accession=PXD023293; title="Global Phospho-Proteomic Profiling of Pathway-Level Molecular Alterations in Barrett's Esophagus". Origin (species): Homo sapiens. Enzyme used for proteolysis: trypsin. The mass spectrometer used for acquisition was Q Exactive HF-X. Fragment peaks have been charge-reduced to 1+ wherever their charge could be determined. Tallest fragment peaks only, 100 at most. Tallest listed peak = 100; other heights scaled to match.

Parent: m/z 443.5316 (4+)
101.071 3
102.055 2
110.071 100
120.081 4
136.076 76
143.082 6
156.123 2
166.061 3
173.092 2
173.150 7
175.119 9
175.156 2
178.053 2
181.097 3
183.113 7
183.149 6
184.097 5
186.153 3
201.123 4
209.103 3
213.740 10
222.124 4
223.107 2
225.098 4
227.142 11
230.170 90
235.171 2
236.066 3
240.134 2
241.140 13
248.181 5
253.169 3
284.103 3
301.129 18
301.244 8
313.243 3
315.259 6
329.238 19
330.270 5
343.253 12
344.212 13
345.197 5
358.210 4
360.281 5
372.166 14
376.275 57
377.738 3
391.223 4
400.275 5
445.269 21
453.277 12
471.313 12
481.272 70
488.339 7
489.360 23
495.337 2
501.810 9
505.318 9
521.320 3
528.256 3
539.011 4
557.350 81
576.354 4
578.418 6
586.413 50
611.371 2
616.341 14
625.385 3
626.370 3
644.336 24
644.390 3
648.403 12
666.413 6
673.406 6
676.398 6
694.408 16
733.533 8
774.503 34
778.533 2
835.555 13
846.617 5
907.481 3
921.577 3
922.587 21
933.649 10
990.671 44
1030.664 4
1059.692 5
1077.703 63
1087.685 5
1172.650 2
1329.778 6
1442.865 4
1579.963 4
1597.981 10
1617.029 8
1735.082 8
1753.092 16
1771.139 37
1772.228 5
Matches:
#1 (+229.16)-VLDHSGSIK(+229.16)K(+229.16) (confident, 99%)
PTMs: a TMT 6/10/11-plex tag on the N-terminus, a TMT 6/10/11-plex tag on K9 and a TMT 6/10/11-plex tag on K10
Monoisotopic mass: 1770.0972 Da
Precursor mass error: +0.1 ppm
Share of listed intensity explained: 41%
Protein match: Collagen alpha-5(VI) chain (COL6A5, A8TX70)
Protein positions: 818-827
Organism: Homo sapiens
Neutral mass: 1770.097 Da
Peptide ends: one end was not made by the enzyme
Stretches of unproven order: none
Peak assignments:
m/z 376.275: y1 +K(+229.16)
m/z 733.533: y2 +K(+229.16)
m/z 846.617: y3 +I
m/z 933.649: y4 +S
m/z 990.671: y5 +G
m/z 1077.703: y6 +S
m/z 1329.778: y8 +DH
m/z 1442.865: y9 +L
m/z 329.238: b1 +(+229.16)-V
m/z 557.350: b3 +LD
m/z 694.408: b4 +H
m/z 391.223: b5^2 +S
m/z 1059.692: y6-H2O
m/z 676.398: b4-H2O
m/z 907.481: b7-H2O
m/z 301.244: a1
m/z 666.413: a4
m/z 110.071: Imm-H
m/z 230.170: tag ion